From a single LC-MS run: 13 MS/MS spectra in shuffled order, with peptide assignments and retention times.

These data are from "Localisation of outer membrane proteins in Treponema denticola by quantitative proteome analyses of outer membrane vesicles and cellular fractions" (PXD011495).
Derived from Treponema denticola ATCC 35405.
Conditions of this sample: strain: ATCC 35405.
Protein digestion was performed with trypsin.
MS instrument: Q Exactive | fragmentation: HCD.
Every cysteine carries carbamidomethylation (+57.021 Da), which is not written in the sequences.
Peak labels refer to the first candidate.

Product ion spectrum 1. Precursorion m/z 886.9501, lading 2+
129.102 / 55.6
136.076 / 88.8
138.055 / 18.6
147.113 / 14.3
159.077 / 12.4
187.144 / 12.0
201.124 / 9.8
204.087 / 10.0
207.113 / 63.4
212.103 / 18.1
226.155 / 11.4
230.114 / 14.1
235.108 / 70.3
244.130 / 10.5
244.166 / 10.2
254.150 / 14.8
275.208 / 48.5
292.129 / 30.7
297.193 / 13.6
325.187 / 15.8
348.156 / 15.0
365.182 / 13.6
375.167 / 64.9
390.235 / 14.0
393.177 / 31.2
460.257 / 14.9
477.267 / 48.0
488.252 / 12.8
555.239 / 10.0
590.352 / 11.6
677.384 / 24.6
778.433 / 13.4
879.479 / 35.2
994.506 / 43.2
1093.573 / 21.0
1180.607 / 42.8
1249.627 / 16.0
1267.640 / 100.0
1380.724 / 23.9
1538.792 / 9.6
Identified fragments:
y1	147.113
y2	275.208
y3	390.235
y4	477.267
y5	590.352
y6	677.384
y7	778.433
y8	879.479
y9	994.506
y10	1093.573
y11	1180.607
y12	1267.640
y13	1380.724
y15	1538.792
b2	235.108
b3	292.129
b4	393.177
y1-H2O	129.102
y12-H2O	1249.627
b4-H2O	375.167
b5-H2O	488.252
a2	207.113
a4	365.182
internal-GT	159.077
internal-IS	201.124
internal-AGT-H2O	212.103
internal-AGT	230.114
internal-DK	244.130
imm. Y	136.076
Putative peptide: YAGTISSVDTTSISDKK
Match confidence: 0.99
Retention time: 42.4 min

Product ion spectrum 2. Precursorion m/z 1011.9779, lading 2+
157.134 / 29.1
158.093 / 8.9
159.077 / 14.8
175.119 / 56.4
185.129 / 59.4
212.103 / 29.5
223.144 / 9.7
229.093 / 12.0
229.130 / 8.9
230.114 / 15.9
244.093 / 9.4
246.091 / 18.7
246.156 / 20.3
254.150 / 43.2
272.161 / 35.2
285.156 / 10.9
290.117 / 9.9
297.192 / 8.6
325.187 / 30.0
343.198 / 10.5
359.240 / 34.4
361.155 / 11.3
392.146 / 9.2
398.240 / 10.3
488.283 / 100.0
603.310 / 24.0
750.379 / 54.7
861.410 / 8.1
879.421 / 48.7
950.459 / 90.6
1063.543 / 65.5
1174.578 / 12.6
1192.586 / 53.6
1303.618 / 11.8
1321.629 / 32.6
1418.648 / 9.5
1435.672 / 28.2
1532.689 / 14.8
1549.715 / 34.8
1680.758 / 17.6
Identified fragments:
y1	175.119
y2	246.156
y3	359.240
y4	488.283
y5	603.310
y6	750.379
y7	879.421
y8	950.459
y9	1063.543
y10	1192.586
y11	1321.629
y12	1435.672
y13	1549.715
y14	1680.758
b2	185.129
b3	272.161
b4	343.198
y1-NH3	158.093
y2-NH3	229.130
y7-H2O	861.410
y10-H2O	1174.578
y11-H2O	1303.618
y12-NH3	1418.648
y13-NH3	1532.689
b3-H2O	254.150
b4-H2O	325.187
a2	157.134
internal-AS	159.077
internal-ASA-H2O	212.103
internal-NN	229.093
internal-ASA	230.114
internal-NE	244.093
internal-MN	246.091
internal-SAM	290.117
internal-ASAM	361.155
internal-EFD	392.146
Putative peptide: IASAMNNEELAEFDELAR
Match confidence: 0.99
Retention time: 76.1 min

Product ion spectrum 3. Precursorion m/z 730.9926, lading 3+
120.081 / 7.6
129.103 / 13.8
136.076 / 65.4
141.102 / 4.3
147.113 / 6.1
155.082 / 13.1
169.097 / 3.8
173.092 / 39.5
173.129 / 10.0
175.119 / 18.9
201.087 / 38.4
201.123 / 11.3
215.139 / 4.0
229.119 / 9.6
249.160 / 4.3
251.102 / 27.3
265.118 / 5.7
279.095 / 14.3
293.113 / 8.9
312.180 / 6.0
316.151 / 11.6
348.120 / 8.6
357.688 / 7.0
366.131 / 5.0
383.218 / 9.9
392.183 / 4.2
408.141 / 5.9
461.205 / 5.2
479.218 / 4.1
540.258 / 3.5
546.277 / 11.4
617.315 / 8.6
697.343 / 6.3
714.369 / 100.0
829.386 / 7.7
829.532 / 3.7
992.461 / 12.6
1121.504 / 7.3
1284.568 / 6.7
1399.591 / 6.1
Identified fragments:
y1	175.119
y2	312.180
y3	383.218
y4	546.277
y5	617.315
y6	714.369
y6^2	357.688
y8	992.461
y9	1121.504
y10	1284.568
y11	1399.591
b2	201.087
y6-NH3	697.343
a2	173.092
internal-PA-CO	141.102
internal-PA	169.097
internal-SL-CO	173.129
internal-SL	201.123
internal-LD	229.119
internal-YS	251.102
internal-YE-CO	265.118
internal-YE	293.113
internal-SLD	316.151
internal-DYS-H2O	348.120
internal-DYS	366.131
internal-LDY	392.183
internal-DYE	408.141
internal-LDYS	479.218
internal-PAYAH	540.258
imm. Y	136.076
Putative peptide: AELDYSLDYEYDPAYAHR
Match confidence: 0.99
Retention time: 65.8 min

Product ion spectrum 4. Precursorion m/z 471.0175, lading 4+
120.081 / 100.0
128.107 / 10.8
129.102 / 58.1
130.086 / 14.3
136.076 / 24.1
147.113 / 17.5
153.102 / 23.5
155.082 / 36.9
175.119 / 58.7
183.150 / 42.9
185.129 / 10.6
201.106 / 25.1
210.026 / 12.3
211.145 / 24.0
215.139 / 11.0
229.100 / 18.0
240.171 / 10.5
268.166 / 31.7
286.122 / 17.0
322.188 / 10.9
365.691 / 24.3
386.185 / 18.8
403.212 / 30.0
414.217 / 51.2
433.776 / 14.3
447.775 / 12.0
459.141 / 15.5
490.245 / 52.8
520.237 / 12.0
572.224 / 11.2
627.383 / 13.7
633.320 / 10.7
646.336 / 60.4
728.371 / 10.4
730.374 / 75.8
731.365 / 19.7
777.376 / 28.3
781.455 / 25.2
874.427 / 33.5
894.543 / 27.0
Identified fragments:
y1	175.119
y3	403.212
y4	490.245
y6	646.336
y7	777.376
y8	874.427
b2^2	129.102
b6	627.383
b8	781.455
b9	894.543
b9^2	447.775
y3-NH3	386.185
b2-NH3	240.171
internal-PGI	268.166
internal-PMG	286.122
Putative peptide: KKGEIAPGILPMGVSPMR
Match confidence: 0.99
Retention time: 63.7 min

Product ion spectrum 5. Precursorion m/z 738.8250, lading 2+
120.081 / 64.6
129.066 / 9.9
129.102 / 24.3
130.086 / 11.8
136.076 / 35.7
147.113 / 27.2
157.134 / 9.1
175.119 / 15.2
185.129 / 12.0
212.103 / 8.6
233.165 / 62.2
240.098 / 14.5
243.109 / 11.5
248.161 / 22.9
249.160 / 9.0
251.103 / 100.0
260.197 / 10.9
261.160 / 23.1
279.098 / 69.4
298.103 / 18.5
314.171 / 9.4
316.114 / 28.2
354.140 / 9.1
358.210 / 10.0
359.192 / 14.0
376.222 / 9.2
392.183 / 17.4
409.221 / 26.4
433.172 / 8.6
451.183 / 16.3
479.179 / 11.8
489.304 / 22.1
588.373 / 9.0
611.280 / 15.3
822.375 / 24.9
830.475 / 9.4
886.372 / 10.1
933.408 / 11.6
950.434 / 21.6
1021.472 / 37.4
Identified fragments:
y1	175.119
y3	409.221
y5	611.280
y7	886.372
b2	279.098
b3	392.183
y7-CH4SO	822.375
y8-CH4SO	950.434
y9-CH4SO	1021.472
a2	251.103
internal-LA-CO	157.134
internal-LA	185.129
imm. F	120.081
imm. Y	136.076
Putative peptide: DYLAQM[Oxidation]QSDFSR
Match confidence: 0.99
Apparently also in the isolation window: FLEQQNQVLQTK [z=2] - y1 147.113, y2 248.161, b2 261.160, y3 376.222, y4 489.304, y5 588.373, y7 830.475
Retention time: 49.0 min

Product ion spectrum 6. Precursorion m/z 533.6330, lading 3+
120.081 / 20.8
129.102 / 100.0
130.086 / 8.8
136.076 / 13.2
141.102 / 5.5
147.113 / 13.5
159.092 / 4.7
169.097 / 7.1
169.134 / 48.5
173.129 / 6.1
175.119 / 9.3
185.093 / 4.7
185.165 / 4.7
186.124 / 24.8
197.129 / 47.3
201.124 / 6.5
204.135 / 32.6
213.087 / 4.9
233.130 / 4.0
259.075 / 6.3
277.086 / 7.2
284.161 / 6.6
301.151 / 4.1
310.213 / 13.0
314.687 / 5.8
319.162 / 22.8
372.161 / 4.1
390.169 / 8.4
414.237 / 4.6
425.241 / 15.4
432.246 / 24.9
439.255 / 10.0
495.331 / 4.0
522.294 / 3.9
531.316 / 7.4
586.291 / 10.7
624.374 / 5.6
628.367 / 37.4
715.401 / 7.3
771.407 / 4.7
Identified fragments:
y1	147.113
y2	204.135
y3	319.162
y4	432.246
y5	531.316
y6	628.367
y6^2	314.687
y7	715.401
b2	186.124
b5	495.331
b6	624.374
b7	771.407
y1-H2O	129.102
y1-NH3	130.086
y3-H2O	301.151
y4-H2O	414.237
b2-NH3	169.097
internal-SPV	284.161
internal-PVI	310.213
internal-IEM[Oxidation]-H2O	372.161
internal-IEM[Oxidation]	390.169
internal-PVLD	425.241
internal-PVIE	439.255
internal-PVIEM[Oxidation]	586.291
Putative peptide: GKPVIEM[Oxidation]LSPVLDGK
Match confidence: 0.99
Retention time: 61.9 min

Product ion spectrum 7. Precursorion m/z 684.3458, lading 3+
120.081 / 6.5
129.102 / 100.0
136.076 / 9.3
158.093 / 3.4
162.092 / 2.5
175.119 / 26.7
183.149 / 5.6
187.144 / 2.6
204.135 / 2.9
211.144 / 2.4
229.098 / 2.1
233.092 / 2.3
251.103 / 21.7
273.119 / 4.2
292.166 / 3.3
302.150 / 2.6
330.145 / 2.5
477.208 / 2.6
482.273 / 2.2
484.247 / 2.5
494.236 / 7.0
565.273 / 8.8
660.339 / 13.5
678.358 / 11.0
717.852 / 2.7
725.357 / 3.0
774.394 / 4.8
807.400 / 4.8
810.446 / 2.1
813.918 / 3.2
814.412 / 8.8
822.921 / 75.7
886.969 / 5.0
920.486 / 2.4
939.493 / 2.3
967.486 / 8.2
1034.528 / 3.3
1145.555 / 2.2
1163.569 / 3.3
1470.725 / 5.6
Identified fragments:
y1	175.119
y4	494.236
y5	565.273
y6	678.358
y7	807.400
y8	920.486
y9	1034.528
y10	1163.569
y11^2	660.339
y12^2	717.852
y13^2	774.394
y14^2	822.921
y15^2	886.969
y1-NH3	158.093
y2-NH3	273.119
y4-NH3	477.208
y10-H2O	1145.555
y14-H2O^2	813.918
y14-NH3^2	814.412
a2	251.103
internal-PL-CO	183.149
internal-PL	211.144
internal-YK	292.166
internal-PLDR	482.273
internal-PLDREN	725.357
imm. F	120.081
imm. Y	136.076
Putative peptide: DYKPLDRENLELAGFDR
Match confidence: 0.99
Retention time: 64.2 min

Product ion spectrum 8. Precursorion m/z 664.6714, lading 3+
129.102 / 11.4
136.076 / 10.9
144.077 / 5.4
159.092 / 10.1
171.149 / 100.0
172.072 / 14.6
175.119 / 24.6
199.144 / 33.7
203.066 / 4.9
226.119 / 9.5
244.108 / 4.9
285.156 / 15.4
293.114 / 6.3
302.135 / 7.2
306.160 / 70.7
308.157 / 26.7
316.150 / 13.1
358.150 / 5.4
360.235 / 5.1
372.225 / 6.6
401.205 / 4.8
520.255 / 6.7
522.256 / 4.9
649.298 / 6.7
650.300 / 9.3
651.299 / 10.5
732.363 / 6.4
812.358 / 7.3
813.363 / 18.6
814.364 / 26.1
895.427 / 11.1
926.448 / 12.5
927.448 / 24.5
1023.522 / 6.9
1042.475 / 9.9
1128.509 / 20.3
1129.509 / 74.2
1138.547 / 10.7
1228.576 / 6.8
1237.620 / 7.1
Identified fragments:
y1	175.119
y3	360.235
y6	732.363
y7	895.427
y8	1023.522
y9	1138.547
y10	1237.620
b2	172.072
b3	285.156
a2	144.077
imm. Y	136.076
imm. W	159.092
Putative peptide: NGLLNGWVDKYENEGKR
Match confidence: 0.99
Apparently also in the isolation window: VVSDLYEVDMR [z=2] - b2 199.144, y2 306.160, b4 401.205, y4 520.255, y5 649.298, y6 812.358
Retention time: 60.3 min

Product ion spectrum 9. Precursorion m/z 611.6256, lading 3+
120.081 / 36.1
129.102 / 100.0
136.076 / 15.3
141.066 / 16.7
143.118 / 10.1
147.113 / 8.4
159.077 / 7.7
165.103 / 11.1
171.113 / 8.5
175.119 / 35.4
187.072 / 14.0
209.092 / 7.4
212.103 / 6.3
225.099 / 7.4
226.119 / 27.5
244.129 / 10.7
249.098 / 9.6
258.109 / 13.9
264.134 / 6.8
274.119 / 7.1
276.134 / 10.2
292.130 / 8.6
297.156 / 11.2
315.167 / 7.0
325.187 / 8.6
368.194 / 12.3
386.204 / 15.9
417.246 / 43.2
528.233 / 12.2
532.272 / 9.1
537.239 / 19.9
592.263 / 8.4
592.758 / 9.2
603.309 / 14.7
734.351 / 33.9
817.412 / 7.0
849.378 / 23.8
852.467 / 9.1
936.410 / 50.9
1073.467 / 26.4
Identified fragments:
y1	175.119
y3	417.246
y4	532.272
y5	603.309
y6	734.351
y7	849.378
y8	936.410
y9	1073.467
y9^2	537.239
b2	187.072
b3	315.167
b4	386.204
y9-H2O^2	528.233
y10-H2O^2	592.263
y10-NH3^2	592.758
b3-H2O	297.156
b4-H2O	368.194
a2	159.077
internal-AV-CO	143.118
internal-AV	171.113
internal-HS	225.099
internal-DK	244.129
internal-FQ	276.134
imm. F	120.081
Putative peptide: ADKAVFQHSDMADLER
Match confidence: 0.99
Retention time: 44.5 min

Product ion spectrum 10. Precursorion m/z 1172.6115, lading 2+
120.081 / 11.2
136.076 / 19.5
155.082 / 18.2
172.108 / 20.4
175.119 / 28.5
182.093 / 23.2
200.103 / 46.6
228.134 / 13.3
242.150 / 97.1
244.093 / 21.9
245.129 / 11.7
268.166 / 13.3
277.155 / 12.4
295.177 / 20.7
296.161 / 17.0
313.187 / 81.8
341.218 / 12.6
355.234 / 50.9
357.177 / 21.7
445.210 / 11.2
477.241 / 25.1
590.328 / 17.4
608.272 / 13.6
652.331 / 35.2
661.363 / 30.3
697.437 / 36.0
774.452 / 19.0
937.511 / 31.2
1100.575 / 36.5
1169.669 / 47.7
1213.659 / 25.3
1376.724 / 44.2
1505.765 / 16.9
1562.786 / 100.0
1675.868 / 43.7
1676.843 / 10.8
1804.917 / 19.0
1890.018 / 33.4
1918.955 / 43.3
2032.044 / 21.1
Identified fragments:
y1	175.119
y4	477.241
y5	590.328
y6	661.363
y7	774.452
y8	937.511
y9	1100.575
y10	1213.659
y11	1376.724
y12	1505.765
y13	1562.786
y14	1675.868
y15	1804.917
y16	1918.955
y17	2032.044
b2	200.103
b3	313.187
b2-H2O	182.093
b3-H2O	295.177
b3-NH3	296.161
b6-NH3	652.331
a2	172.108
internal-IN	228.134
internal-NE	244.093
internal-YL	277.155
internal-IIN	341.218
internal-INE	357.177
imm. Y	136.076
Putative peptide: QAIINELGEYLYYLALSSQR
Match confidence: 0.99
Retention time: 83.4 min

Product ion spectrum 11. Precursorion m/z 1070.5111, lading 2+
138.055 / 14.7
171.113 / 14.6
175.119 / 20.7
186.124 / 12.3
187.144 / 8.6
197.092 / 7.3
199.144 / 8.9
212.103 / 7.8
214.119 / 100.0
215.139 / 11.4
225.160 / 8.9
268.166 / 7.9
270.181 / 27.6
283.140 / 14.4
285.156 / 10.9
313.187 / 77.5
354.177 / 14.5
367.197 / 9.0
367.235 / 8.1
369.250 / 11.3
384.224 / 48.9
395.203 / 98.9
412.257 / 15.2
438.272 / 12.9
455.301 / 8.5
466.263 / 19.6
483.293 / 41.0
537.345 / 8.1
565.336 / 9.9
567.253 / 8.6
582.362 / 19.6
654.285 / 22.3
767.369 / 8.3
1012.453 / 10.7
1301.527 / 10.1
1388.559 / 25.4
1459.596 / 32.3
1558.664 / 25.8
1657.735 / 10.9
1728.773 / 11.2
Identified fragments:
y1	175.119
y3	395.203
y5	567.253
y6	654.285
y7	767.369
y9	1012.453
y11	1301.527
y12	1388.559
y13	1459.596
y14	1558.664
y15	1657.735
y16	1728.773
b2	214.119
b3	313.187
b4	412.257
b5	483.293
b6	582.362
b2-NH3	197.092
b5-NH3	466.263
b6-NH3	565.336
a2	186.124
a5	455.301
internal-VA	171.113
internal-VV	199.144
internal-VVA	270.181
internal-VVAV	369.250
internal-NVVA	384.224
Putative peptide: VNVVAVVASCENMISGDGYR
Match confidence: 0.99
Retention time: 77.1 min

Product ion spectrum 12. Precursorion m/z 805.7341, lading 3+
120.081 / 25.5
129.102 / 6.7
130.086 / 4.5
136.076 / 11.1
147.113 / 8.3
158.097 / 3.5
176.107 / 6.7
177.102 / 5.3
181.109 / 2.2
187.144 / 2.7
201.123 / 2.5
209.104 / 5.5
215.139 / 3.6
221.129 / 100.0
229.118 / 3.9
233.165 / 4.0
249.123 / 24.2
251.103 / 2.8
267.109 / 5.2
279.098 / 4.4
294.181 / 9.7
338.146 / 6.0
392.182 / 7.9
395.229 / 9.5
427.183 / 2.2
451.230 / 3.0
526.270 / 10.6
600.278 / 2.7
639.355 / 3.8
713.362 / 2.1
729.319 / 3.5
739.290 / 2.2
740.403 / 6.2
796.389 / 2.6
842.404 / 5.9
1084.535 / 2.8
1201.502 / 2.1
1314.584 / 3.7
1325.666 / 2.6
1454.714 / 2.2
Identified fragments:
y1	147.113
y2	294.181
y3	395.229
y4	526.270
y5	639.355
y6	740.403
y11	1325.666
y12	1454.714
y13^2	796.389
b2	249.123
y1-H2O	129.102
y1-NH3	130.086
a2	221.129
internal-AH-CO	181.109
internal-IT-CO	187.144
internal-LD-CO	201.123
internal-AH	209.104
internal-IT	215.139
internal-LD	229.118
internal-DY-CO	251.103
internal-HE	267.109
internal-DY	279.098
internal-AHE	338.146
internal-LDY	392.182
internal-IAHE	451.230
imm. F	120.081
imm. Y	136.076
Putative peptide: TFLDYIAHEIEDDITIMTFK
Match confidence: 0.99
Retention time: 83.9 min

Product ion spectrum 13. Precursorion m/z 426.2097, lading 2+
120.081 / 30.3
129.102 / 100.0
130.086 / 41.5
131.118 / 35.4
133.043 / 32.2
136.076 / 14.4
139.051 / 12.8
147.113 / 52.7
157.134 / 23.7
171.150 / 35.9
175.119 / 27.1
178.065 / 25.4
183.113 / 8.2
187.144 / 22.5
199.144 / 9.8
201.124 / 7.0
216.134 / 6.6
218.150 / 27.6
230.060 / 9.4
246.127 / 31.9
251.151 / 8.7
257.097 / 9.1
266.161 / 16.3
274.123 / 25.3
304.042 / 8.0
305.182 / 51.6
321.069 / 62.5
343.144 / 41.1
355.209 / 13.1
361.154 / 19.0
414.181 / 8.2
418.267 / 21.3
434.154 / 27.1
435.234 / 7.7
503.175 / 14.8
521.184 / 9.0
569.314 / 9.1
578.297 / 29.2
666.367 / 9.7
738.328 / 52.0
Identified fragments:
y1	147.113
y2	218.150
y3	305.182
y4	418.267
y5	578.297
y6	738.328
b2	274.123
b3	434.154
y1-H2O	129.102
y1-NH3	130.086
y2-NH3	201.124
y6-NH3^2	361.154
a2	246.127
internal-CCLS	521.184
imm. C(cam)	133.043
Putative peptide: ICCLSAK
Match confidence: 0.99
Retention time: 26.9 min